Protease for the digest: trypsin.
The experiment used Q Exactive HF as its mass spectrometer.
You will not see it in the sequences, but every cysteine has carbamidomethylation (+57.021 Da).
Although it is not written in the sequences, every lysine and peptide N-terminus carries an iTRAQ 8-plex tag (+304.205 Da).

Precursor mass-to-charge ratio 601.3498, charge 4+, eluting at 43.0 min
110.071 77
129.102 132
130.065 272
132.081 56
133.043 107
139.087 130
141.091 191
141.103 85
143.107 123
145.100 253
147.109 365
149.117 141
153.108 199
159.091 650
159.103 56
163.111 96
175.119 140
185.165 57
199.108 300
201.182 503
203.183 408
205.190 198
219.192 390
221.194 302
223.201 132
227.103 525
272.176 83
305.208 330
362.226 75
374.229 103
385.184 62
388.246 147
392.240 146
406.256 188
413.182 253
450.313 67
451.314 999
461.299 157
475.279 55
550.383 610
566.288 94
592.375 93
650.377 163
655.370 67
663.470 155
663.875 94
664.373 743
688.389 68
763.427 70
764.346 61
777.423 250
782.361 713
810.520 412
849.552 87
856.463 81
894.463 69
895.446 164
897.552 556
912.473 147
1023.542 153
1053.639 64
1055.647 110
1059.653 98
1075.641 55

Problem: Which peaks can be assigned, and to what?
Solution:
133.04 imm C(cam)
159.09 imm W
406.26 b1+
413.18 internal-PEW
451.31 y1+
550.38 y2+
566.29 b2+
655.37 b6-H2O++
663.47 y3+
664.37 b6++
764.35 b4-H2O+
777.42 b8++
782.36 b4+
849.55 y4+
895.45 b5+
1075.64 y6+

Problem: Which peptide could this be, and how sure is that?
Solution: TCTDIKPEWLVK [high]